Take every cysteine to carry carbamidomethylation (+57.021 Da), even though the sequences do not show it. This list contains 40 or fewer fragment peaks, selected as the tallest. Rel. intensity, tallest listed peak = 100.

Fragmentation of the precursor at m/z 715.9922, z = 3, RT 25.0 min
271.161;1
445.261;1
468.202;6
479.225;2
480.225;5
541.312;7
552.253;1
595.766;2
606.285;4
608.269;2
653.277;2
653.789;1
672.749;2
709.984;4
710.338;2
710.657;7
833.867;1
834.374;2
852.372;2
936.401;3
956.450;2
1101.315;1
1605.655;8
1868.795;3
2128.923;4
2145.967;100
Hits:
#1 RGEHPDDQPASDGDQPPATR 90%
PTMs: none
Chemical formula: C86H132N30O35
Calculated monoisotopic mass: 2144.9471 Da
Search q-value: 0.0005
Fragment annotation:
271.16 y5(2+)
468.20 b8(2+)
480.23 b4
541.31 y5
552.25 b10(2+)
595.77 b11(2+)
606.29 y12(2+)
653.28 b12(2+)
709.98 precursor-H2O(3+)
833.87 y16(2+)
834.37 y16(2+) isotope
956.45 y9
1605.66 b15
2145.97 precursor

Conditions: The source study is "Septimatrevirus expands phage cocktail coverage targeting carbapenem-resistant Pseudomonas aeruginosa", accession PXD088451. Protease: trypsin. Analysis was carried out on timsTOF HT.